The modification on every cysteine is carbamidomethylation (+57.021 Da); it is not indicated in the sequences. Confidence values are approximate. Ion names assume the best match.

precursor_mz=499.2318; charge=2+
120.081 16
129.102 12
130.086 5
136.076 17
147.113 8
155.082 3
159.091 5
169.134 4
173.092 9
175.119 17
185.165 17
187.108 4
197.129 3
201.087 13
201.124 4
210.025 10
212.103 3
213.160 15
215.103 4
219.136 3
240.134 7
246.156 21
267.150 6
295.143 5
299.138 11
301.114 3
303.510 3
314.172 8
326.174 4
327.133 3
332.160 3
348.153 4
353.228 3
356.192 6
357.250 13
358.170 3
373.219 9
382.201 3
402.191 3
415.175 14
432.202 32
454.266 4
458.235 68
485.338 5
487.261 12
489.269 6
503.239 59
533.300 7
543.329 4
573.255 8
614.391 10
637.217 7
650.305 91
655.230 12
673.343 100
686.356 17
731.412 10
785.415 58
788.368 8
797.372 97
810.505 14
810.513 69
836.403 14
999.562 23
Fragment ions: 175.119 = y(1)+; 432.202 = y(3)+; 503.239 = y(4)+; 650.305 = y(5)+; 797.372 = y(6)+; 201.087 = b(2)+; 348.153 = b(3)+; 415.175 = y(3)-NH3+; 173.092 = a(2)+; 120.081 = imm(F)
Potential peptides: {"AEFFAPCR": "98%"}
Molecular formula: C45H64N12O12S | Monoisotopic mass: 996.4487 Da | Error: +0.3 ppm | Cleavages seen: 5 of 7 | Source protein: Transmembrane 9 superfamily member (CHLRE_01g024350v5, A8HQ21) | Protein positions: 438-445 | Residues the ladder does not order: A1-E2, P6-C7

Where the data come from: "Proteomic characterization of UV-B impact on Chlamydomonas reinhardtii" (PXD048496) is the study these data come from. Sample organism: Chlamydomonas reinhardtii. Conditions of this sample: material: cells, membrane-enriched pellet; treatment: UV-B; time: 16 h; medium: High Salt Medium. enzyme=trypsin. The instrument in this experiment was Q Exactive HF.